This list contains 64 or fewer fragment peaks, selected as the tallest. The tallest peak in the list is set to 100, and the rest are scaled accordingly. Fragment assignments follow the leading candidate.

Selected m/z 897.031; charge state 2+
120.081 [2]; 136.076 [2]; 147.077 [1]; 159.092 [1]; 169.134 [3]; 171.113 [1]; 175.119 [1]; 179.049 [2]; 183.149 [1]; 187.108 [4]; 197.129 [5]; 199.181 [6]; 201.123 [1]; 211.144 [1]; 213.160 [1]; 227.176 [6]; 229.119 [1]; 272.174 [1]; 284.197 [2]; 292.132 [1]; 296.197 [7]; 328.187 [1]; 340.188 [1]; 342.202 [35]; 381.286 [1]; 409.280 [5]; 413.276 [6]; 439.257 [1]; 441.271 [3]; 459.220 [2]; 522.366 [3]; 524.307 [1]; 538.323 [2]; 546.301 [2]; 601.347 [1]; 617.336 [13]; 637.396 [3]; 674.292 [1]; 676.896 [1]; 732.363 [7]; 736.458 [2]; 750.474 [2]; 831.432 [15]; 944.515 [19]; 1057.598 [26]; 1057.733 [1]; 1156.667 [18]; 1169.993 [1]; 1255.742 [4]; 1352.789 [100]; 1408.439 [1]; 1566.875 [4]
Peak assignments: y1 (175.119), y5 (546.301), y6 (617.336), y7 (732.363), y8 (831.432), y9 (944.515), y10 (1057.598), y11 (1156.667), y12 (1255.742), y13 (1352.789), y13^2 (676.896), y15 (1566.875), b2 (227.176), b3 (342.202), b4 (441.271), b5 (538.323), b6 (637.396), b7 (736.458), a2 (199.181), a4 (413.276), int. VP-28 (169.134), int. VP (197.129), int. LS (201.123), int. VL (213.160), int. LD (229.119), int. VPV (296.197), int. LDV (328.187), int. PVVL (409.280), int. PVVLI (522.366)
Proposed peptides:
1. LLDVPVVLIVDAGNLSR	0.99
Modified residues: none
Calculated monoisotopic mass: 1792.0458 Da
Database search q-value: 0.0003
Order not fixed by the main ion series: G13-S16

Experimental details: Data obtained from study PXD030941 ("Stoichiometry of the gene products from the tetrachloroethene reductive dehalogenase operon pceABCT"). Protease for the digest: trypsin. Data were collected on Orbitrap Exploris 480.